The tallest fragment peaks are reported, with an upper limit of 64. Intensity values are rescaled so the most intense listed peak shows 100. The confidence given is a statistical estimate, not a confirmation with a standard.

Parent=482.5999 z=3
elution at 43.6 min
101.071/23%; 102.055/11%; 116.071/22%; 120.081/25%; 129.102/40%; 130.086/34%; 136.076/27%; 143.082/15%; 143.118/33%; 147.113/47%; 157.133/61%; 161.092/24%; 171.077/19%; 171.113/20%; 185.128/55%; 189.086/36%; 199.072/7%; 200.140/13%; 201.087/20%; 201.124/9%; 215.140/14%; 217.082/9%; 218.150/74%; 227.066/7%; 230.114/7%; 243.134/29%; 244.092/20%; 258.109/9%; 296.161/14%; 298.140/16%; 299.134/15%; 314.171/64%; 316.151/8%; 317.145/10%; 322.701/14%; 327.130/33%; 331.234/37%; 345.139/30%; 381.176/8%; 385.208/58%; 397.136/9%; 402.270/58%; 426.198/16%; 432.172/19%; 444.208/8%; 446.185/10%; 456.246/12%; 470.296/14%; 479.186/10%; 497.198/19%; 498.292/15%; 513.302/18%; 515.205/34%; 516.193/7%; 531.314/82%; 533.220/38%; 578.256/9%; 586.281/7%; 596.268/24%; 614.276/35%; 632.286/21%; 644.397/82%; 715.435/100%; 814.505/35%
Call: STQDTVVALEALAK (firm, 99%)
Modified residues: none
Mass error: +0.4 ppm
Matched intensity: 85%
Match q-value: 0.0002
Precursor neutral mass: 1444.778 Da
Residues whose order the peaks leave open: S1-T2
Labelled peaks: [(715.435, "y7"), (644.397, "y6"), (531.314, "y5"), (218.150, "y2"), (314.171, "internal-ALE"), (157.133, "internal-AL-CO"), (402.270, "y4"), (385.208, "internal-ALEA"), (185.128, "internal-AL"), (147.113, "y1"), (129.102, "y1-H2O"), (533.220, "b5"), (331.234, "y3"), (189.086, "b2"), (814.505, "y8"), (614.276, "b6-H2O"), (515.205, "b5-H2O"), (130.086, "y1-NH3"), (327.130, "internal-TQD-H2O"), (143.118, "internal-VA-CO"), (345.139, "internal-TQD"), (243.134, "internal-LE"), (161.092, "a2"), (101.071, "Q immonium"), (632.286, "b6"), (171.113, "internal-VA"), (244.092, "internal-QD"), (201.087, "internal-EA"), (171.077, "b2-H2O"), (432.172, "b4"), (513.302, "y5-H2O"), (298.140, "internal-DTV-H2O"), (299.134, "b3-H2O"), (215.140, "internal-LE-CO"), (296.161, "internal-ALE-H2O"), (322.701, "y6(2+)"), (200.140, "y2-H2O"), (102.055, "E immonium"), (446.185, "internal-TQDT"), (317.145, "b3"), (217.082, "internal-DT"), (201.124, "y2-NH3"), (444.208, "internal-QDTV"), (316.151, "internal-DTV"), (516.193, "b5-NH3"), (230.114, "internal-TQ"), (199.072, "internal-DT-H2O")]

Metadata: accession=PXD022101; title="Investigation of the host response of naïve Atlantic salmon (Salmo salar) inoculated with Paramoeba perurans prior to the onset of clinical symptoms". Organism of origin: Salmo salar. Recorded for this sample: material: blood serum. The proteins underwent trypsin digestion. For these measurements the instrument was Q Exactive and fragmentation was done by HCD.